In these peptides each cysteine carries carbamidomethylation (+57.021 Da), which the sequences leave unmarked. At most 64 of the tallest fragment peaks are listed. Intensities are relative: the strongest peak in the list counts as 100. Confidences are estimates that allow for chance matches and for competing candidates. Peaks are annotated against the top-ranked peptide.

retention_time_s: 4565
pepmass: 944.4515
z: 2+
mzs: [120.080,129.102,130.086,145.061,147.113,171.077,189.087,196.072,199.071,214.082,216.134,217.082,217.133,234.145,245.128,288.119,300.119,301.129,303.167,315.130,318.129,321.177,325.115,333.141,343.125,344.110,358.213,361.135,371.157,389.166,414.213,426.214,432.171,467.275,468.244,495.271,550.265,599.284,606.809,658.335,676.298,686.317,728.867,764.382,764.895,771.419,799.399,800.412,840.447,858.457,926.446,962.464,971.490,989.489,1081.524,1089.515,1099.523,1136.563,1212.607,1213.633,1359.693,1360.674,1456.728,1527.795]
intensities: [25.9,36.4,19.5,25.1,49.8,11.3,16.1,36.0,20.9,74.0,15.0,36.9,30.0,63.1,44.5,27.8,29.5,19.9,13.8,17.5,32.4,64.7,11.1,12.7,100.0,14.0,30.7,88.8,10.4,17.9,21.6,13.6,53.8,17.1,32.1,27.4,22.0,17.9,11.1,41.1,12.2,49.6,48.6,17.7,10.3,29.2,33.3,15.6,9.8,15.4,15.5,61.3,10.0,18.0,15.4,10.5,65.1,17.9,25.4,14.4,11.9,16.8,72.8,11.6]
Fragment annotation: {"y_1 +K": 147.113, "y_2 +S": 234.145, "y_3 +S": 321.177, "y_4 +F": 468.244, "y_5 +M": 599.284, "y_6 +S": 686.317, "y_7 +L": 799.399, "y_8 +Y": 962.464, "y_9 +H": 1099.523, "y_9 2+": 550.265, "y_10 +L": 1212.607, "y_10 2+": 606.809, "y_12 +PF": 1456.728, "y_12 2+": 728.867, "y_13 2+ +A": 764.382, "b_1 +[Carbamyl]-T": 145.061, "b_3 +SE": 361.135, "b_4 +A": 432.171, "b_6 +PF": 676.298, "y_1-H2O": 129.102, "y_1-NH3": 130.086, "y_2-H2O": 216.134, "y_3-H2O": 303.167, "b_2-H2O": 214.082, "b_3-H2O": 343.125, "a_3": 333.141, "internal-SE-CO": 189.087, "internal-SE-H2O": 199.071, "internal-SE": 217.082, "internal-PF-CO": 217.133, "internal-PF": 245.128, "internal-SEA": 288.119, "internal-HY": 301.129, "internal-PFL": 358.213, "internal-LHY": 414.213, "internal-PFLH": 495.271, "internal-PFLHY": 658.335, "internal-PFLHYL": 771.419, "immonium F": 120.080}
Putative IDs:
- [Carbamyl]-TSEAPFLHYLSMFSSK | high, 99%
Formula: C86H126N20O26S
Calculated mass: 1886.8873 Da
Cleavages seen: 13 of 15
Protein match: Coronin-1A (CORO1A, P31146)
Location: 298-313
Measured neutral mass: 1886.888 Da
Stretches of unproven order: S2-E3, P5-F6

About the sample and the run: The sample under study is from Homo sapiens. Sample details: clinical group: histologically normal; time: adult; material: monocytes; extract: basic reversed-phase peptide fractionation; method: basic reversed-phase fractionation, LTQ Orbitrap Elite; fraction: 05. Tandem mass spectra were obtained by HCD.